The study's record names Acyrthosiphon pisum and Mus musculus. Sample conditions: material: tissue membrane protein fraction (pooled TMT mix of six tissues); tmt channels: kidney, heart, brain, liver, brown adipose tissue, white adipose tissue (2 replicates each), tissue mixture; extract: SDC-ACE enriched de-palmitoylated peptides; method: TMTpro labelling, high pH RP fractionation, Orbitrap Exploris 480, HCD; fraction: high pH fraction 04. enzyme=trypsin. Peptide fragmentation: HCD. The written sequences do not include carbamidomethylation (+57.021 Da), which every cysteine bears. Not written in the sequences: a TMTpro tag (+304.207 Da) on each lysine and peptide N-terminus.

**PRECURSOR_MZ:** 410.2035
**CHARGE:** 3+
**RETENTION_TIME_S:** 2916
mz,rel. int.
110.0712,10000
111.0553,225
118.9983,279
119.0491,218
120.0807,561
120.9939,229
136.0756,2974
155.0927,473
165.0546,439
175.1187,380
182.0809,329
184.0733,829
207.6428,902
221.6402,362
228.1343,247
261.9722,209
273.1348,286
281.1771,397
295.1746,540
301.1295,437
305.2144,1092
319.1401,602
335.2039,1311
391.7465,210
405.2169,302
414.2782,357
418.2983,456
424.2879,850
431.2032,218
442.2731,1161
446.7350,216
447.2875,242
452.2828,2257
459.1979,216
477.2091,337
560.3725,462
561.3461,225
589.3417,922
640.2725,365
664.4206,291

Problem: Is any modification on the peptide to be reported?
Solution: No modifications to list.

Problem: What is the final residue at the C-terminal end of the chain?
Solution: Residue: tyrosine (Y).

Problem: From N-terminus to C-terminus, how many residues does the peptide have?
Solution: It contains 7 residues.

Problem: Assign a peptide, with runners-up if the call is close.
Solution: FHYGTHY (very likely)

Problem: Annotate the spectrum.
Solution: 110.0712 (Imm-H), 120.0807 (Imm-F), 136.0756 (Imm-Y), 182.0809 (y1), 295.1746 (b2²⁺), 301.1295 (y2-H2O), 305.2144 (whole tag), 319.1401 (y2), 405.2169 (b4²⁺), 424.2879 (a1), 446.7350 (b5-H2O²⁺), 452.2828 (b1), 459.1979 (y4-H2O), 477.2091 (y4), 561.3461 (a2), 589.3417 (b2), 640.2725 (y5)